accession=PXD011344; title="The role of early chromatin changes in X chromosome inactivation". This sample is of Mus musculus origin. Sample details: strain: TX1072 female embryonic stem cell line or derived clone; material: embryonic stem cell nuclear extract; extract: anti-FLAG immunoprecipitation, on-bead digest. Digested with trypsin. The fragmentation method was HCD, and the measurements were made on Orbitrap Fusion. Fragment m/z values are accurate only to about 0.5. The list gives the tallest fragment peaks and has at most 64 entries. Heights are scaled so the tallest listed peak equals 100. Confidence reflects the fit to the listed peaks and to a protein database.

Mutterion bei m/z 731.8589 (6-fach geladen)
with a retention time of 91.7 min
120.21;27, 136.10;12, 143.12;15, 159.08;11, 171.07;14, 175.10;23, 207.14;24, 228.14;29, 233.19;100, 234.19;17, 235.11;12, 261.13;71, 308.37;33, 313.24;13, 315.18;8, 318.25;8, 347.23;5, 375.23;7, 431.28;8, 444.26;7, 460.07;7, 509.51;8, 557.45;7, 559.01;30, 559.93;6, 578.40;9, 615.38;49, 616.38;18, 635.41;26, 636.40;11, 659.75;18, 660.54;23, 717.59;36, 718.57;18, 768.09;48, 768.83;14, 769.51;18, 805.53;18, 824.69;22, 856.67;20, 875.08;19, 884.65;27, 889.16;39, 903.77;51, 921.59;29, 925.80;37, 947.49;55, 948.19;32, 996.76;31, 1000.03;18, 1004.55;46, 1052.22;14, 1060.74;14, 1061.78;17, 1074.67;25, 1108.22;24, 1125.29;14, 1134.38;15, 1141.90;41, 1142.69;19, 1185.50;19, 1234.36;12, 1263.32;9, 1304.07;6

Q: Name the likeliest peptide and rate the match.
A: LFIGGLSFETTDESLRSHFEQWGTLTDCVVMRDPNTKR
Conf.: high, 99%

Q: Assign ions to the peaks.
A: 120.21 imm F, 159.08 imm W, 175.10 y1, 233.19 a2, 261.13 b2, 308.37 y5^2, 431.28 b4, 509.51 y8^2, 559.01 y9^2, 615.38 y5, 616.38 y5 iso1, 659.75 y11^2, 717.59 y12^2, 768.09 y13^2, 824.69 y14^2, 875.08 y15^2 or b16-H2O^2, 903.77 y16^2, 1060.74 y18^2 or b19-H2O^2, 1108.22 y28^3, 1125.29 y19^2 or b20-H2O^2, 1134.38 b20^2, 1141.90 y29^3

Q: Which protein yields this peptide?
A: Heterogeneous nuclear ribonucleoprotein A1 (Hnrnpa1, P49312), residues 16 to 53.

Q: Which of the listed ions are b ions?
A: b2, b4 and b20.

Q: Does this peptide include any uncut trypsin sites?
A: No cut occurred after R16, R32 and K37, so the count is 3.

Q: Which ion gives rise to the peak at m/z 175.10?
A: The peak at m/z 175.10 is y1: the last residue (R), charge 1+.